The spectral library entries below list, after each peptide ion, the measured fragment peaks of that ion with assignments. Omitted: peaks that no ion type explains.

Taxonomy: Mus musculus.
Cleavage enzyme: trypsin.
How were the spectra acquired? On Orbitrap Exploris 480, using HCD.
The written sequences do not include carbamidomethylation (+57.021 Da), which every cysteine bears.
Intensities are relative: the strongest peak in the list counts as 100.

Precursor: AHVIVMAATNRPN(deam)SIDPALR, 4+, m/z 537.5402
m/z 110.071: 4.14 [imm. H]
m/z 175.119: 11.03 [y1]
m/z 185.164: 4.15 [internal VI-CO]
m/z 201.124: 7.56 [internal SI]
m/z 209.103: 23.85 [b2]
m/z 213.160: 3.78 [internal VI]
m/z 228.650: 17.30 [y4++]
m/z 308.172: 31.64 [b3]
m/z 359.241: 5.60 [y3]
m/z 361.704: 2.89 [b7++]
m/z 421.256: 30.64 [b4]
m/z 456.293: 100.00 [y4]
m/z 483.233: 2.60 [internal NRPN(deam)]
m/z 520.325: 48.58 [b5]
m/z 528.230: 4.60 [internal PN(deam)SID]
m/z 571.322: 10.54 [y5]
m/z 627.335: 11.10 [y11++]
m/z 651.365: 21.98 [b6]
m/z 677.858: 35.94 [y12++]
m/z 704.369: 12.29 [y13-H2O++]
m/z 713.376: 33.37 [y13++]
m/z 722.400: 11.77 [b7]
m/z 739.890: 15.50 [y14-H2O++]
m/z 748.894: 32.01 [y14++]
m/z 771.436: 21.73 [y7]
m/z 793.442: 2.87 [b8]
m/z 805.405: 3.82 [y15-H2O++]
m/z 805.910: 4.37 [y15-NH3++]
m/z 814.414: 4.56 [y15++]
m/z 814.919: 5.14 [y15++ 13C]
m/z 983.514: 4.21 [y9]
Probability correct: 0.90
Close rivals: AHVIVMAATN(deam)RPNSIDPALR (confidence 0.05)

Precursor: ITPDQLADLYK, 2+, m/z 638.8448
m/z 129.103: 6.87 [y1-H2O]
m/z 130.087: 3.45 [y1-NH3]
m/z 136.076: 6.96 [imm. Y]
m/z 147.113: 11.08 [y1]
m/z 185.093: 6.33 [internal PD-CO]
m/z 187.144: 35.55 [a2]
m/z 213.088: 15.52 [internal PD]
m/z 215.139: 26.07 [b2]
m/z 310.177: 5.96 [y2]
m/z 341.146: 12.56 [internal PDQ]
m/z 423.264: 5.63 [y3]
m/z 454.228: 3.40 [internal PDQL]
m/z 522.774: 4.75 [y9-H2O++]
m/z 525.264: 3.79 [internal PDQLA]
m/z 531.777: 100.00 [y9++]
m/z 538.284: 5.23 [y4]
m/z 582.300: 11.63 [y10++]
m/z 609.323: 13.98 [y5]
m/z 722.408: 16.56 [y6]
m/z 833.436: 6.59 [y7-NH3]
m/z 850.471: 17.61 [y7]
m/z 965.496: 27.69 [y8]
m/z 1062.549: 56.98 [y9]
m/z 1163.598: 3.27 [y10]
Probability correct: 0.99